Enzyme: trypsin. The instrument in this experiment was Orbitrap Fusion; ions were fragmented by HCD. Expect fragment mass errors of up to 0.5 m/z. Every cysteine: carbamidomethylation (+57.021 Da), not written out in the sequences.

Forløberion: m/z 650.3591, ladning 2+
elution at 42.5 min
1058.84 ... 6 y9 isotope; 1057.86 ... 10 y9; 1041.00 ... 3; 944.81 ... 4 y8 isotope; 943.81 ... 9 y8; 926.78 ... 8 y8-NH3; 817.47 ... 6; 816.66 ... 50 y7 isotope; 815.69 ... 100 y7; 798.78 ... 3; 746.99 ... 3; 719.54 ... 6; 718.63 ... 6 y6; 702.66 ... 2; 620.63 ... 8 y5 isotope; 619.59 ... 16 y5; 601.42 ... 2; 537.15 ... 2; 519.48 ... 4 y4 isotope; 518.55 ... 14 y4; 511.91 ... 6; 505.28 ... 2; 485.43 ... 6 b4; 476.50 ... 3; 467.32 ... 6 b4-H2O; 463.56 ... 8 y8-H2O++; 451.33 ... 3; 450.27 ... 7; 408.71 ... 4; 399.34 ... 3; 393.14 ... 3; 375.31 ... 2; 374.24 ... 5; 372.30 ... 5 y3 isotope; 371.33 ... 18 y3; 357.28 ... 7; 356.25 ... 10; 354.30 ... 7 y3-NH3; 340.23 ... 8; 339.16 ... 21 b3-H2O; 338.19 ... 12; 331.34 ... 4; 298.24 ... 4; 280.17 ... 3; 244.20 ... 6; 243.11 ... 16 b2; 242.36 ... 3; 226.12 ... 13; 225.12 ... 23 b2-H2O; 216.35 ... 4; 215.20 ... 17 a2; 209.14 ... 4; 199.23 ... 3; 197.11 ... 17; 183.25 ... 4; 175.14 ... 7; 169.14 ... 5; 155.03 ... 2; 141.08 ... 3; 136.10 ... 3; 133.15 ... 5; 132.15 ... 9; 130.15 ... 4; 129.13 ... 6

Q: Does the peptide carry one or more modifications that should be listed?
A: No modification to report.

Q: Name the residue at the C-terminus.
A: Arginine, symbol R.

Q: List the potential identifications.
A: ELNQPVTFPVR (0.99)